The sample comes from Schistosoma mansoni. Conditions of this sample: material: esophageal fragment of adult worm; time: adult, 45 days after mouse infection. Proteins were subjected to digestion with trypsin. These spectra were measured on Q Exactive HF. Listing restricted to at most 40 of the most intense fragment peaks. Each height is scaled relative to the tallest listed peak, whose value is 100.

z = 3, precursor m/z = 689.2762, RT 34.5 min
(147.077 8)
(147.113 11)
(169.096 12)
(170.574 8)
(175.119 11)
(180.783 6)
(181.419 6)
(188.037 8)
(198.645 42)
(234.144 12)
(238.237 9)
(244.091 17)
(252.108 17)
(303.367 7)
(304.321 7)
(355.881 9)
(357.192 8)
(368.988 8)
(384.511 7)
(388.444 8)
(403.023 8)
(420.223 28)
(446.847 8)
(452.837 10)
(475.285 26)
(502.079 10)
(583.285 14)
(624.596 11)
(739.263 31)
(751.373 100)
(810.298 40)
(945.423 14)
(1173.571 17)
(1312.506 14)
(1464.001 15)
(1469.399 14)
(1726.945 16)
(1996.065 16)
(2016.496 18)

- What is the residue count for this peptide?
  It contains 17 residues.

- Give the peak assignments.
  147.113 (y1 +K), 234.144 (y2 +S), 420.223 (y3 +W), 583.285 (y4 +Y), 751.373 (y6 +PA), 252.108 (b2 +NH), 739.263 (b6), 810.298 (b7 +A), 169.096 (int(PA)), 244.091 (int(NE))

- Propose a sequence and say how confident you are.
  {"NHNEDEAM[+15.9949]DQDPAYWSK": "confident"}